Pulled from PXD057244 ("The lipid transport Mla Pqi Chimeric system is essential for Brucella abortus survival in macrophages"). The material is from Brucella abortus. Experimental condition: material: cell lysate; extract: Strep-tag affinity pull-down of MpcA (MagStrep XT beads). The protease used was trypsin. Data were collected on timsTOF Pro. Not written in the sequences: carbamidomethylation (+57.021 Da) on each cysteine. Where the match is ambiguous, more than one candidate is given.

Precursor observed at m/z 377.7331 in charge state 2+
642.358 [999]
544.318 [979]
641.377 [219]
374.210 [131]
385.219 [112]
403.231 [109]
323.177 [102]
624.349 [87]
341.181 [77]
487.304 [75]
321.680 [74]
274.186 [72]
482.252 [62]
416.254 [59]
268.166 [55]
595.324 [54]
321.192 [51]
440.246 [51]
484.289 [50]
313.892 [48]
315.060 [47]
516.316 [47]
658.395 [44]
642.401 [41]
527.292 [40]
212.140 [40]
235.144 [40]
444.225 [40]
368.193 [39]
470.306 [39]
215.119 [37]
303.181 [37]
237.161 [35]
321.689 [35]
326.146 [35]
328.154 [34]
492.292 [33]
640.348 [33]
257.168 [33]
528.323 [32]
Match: LPGLAQR
Match probability: 99%
Lower-ranked matches: none
Modifications: none | Molecular formula: C33H59N11O9 | Taxon: Brucella abortus
Matched peaks: {"b3": 268.166, "y2": 303.181, "y6 2+": 321.192, "y3": 374.210, "y4": 487.304, "y5-NH3": 527.292, "y5": 544.318, "y6-NH3": 624.349, "y6": 641.377}